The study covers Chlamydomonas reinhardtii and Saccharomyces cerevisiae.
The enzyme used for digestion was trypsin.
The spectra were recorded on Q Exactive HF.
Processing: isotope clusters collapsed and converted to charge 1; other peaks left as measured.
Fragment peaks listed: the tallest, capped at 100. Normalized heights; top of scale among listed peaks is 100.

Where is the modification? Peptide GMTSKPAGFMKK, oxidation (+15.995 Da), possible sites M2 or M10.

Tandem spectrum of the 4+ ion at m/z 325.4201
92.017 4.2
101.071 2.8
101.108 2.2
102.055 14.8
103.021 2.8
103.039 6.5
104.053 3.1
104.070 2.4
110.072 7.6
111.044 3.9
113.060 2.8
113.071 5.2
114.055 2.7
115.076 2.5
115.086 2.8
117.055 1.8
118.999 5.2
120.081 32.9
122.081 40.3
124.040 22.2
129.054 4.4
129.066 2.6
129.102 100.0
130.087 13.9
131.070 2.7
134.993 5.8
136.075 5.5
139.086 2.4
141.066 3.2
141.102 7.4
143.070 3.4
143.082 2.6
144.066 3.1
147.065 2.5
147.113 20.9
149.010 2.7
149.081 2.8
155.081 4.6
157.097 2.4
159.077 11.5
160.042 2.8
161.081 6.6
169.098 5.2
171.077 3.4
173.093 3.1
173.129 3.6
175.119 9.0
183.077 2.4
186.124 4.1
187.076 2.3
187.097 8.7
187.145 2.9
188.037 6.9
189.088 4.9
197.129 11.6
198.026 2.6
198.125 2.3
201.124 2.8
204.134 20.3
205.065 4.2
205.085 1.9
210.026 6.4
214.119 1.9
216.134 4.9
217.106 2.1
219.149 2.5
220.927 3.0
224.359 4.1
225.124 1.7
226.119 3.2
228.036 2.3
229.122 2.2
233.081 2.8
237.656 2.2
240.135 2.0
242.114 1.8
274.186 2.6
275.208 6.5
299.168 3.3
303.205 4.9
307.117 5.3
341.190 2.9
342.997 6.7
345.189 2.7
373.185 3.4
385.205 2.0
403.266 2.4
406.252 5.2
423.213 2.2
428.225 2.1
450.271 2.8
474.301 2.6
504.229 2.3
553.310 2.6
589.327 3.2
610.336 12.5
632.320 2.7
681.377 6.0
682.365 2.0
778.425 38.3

M2 bears the modification, and the peptide is GM(ox)TSKPAGFMKK. Supporting ion data: y5 at 610.336, y6 at 681.377 and y7 at 778.425. Fit: M2, not M10.

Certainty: confident
Identified fragments: {"101.11": "imm K", "104.05": "imm M", "120.08": "imm F", "129.10": "y1-H2O", "130.09": "y1-NH3", "141.07": "b2-CH4SO", "147.11": "y1", "205.07": "b2", "226.12": "internal PAG", "242.11": "b3-CH4SO", "275.21": "y2", "341.19": "y6++", "373.19": "internal PAGF", "406.25": "y3", "504.23": "b10-NH3++", "553.31": "y4", "610.34": "y5", "632.32": "internal PAGFMK", "681.38": "y6", "778.43": "y7"}